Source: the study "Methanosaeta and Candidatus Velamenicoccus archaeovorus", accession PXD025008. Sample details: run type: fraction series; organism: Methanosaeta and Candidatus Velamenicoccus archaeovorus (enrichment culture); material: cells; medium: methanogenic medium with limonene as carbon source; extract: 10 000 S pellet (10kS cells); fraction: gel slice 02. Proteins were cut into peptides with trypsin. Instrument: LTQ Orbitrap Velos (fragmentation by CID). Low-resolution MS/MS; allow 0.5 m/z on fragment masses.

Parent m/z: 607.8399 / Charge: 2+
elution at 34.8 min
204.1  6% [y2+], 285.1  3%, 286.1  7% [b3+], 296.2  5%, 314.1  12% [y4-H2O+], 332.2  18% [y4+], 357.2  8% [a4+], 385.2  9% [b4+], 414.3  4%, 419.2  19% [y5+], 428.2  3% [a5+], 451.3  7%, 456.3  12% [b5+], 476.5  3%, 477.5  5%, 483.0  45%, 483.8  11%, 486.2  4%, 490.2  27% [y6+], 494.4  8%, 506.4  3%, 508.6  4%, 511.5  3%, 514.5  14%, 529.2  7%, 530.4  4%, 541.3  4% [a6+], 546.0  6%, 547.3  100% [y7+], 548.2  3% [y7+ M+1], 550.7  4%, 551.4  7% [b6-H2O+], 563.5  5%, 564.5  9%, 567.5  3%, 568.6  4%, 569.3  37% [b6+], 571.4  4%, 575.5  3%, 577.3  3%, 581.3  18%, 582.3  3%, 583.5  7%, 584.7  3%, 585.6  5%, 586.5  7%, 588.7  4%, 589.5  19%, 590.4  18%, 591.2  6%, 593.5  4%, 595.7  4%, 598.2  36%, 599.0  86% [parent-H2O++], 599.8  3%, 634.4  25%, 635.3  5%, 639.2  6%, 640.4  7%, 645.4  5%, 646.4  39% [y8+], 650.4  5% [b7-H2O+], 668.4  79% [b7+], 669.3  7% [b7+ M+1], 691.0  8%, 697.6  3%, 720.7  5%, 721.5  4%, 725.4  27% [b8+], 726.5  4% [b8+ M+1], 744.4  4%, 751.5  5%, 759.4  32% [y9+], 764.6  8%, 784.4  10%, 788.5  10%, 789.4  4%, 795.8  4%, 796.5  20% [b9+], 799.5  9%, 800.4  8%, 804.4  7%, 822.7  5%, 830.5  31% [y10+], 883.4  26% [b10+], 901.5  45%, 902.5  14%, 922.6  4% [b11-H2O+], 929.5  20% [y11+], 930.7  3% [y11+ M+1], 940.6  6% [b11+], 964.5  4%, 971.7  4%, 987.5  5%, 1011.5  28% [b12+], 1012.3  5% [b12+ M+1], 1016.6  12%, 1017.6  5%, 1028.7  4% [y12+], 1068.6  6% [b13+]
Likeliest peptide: GEVVALVGASGAGK (prob. 0.99)
Monoisotopic mass: 1213.6667 Da | Explained intensity: 57% | Bonds covered: 12 of 13 | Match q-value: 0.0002 | Precursor neutral mass: 1213.665 Da | Order taken from the database: G1-E2